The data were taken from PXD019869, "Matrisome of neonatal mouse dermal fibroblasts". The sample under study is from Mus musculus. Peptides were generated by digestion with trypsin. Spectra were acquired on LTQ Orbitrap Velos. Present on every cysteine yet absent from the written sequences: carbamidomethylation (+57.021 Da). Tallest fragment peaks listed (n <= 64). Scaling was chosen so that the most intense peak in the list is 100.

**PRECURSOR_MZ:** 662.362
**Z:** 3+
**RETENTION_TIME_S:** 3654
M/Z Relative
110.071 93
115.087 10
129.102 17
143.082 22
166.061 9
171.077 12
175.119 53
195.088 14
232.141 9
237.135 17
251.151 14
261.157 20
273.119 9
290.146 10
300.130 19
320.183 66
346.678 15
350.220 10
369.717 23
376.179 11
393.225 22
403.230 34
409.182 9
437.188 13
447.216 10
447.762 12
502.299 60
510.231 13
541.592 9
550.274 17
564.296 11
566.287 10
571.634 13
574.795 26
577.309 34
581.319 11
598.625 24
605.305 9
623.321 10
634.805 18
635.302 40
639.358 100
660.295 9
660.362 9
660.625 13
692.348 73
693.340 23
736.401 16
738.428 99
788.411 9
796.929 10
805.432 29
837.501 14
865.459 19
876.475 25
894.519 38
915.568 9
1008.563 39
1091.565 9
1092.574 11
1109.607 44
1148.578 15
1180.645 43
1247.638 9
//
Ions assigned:
y1 175.119
y2 290.146
y3 403.230
y4 502.299
y5 639.358
y5++ 320.183
y6 738.428
y6++ 369.717
y7 837.501
y8 894.519
y8++ 447.762
y9 1008.563
y10 1109.607
y11 1180.645
y15++ 796.929
y16++ 865.459
y16+++ 577.309
b1 143.082
b3 393.225
b5 564.296
b6 692.348
b6++ 346.678
b7 805.432
b8 876.475
b10 1091.565
b11 1148.578
b11++ 574.795
y2-NH3 273.119
y10-NH3 1092.574
b7-NH3 788.411
b11-NH3++ 566.287
a1 115.087
int(HG) 195.088
int(VH) 237.135
int(IH) 251.151
int(GNQ) 300.130
int(HVI) 350.220
int(HGNQ) 437.188
immonium H 110.071
Best hit: (carb)-VIHGNQIATNGVVHVIDR
Confidence in the match: 85%
Other candidates: none found
Bonds covered: 16 of 17
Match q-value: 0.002
Source protein: Periostin (Postn, Q62009)
Protein's organism: Mus musculus
Residues the ladder does not order: G4-N5